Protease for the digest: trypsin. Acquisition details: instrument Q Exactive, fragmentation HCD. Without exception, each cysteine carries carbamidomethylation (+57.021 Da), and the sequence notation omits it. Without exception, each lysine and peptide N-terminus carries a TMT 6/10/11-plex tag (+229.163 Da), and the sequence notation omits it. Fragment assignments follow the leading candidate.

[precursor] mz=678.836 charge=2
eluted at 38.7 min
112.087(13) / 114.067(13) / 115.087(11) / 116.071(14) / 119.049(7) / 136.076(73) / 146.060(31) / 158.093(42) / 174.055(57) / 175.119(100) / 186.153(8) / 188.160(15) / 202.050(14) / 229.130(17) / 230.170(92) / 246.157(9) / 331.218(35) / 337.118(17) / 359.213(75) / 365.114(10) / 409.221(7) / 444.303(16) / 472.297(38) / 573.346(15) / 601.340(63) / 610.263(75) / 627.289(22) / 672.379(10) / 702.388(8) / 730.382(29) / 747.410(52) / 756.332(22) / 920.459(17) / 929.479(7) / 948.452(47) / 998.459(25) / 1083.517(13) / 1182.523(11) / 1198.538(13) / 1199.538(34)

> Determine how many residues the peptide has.
Number of residues: 8.

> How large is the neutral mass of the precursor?
The neutral mass is 1355.657 Da, from (m/z − 1.00728) × 2.

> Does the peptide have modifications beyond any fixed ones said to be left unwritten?
Yes. Modification list: dioxidation on W5.

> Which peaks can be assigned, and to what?
y_1	175.119
y_2	246.157
y_3	409.221
y_4	627.289
y_5	756.332
y_7	998.459
b_1	359.213
b_2	472.297
b_3	601.340
b_4	730.382
b_5	948.452
y_1-NH3	158.093
y_2-NH3	229.130
y_4-NH3	610.263
a_1	331.218
a_2	444.303
a_3	573.346
a_4	702.388
a_5	920.459
imm R-NH3	112.087
imm Y	136.076
whole tag	230.170

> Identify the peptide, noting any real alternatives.
ELEEW[Dioxidation]YAR [90%]

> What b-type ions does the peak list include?
b1, b2, b3, b4 and b5.

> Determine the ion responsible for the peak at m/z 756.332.
m/z 756.332 = y_5; the last 5 residues (EWYAR), charge 1+.

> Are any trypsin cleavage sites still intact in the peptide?
Zero.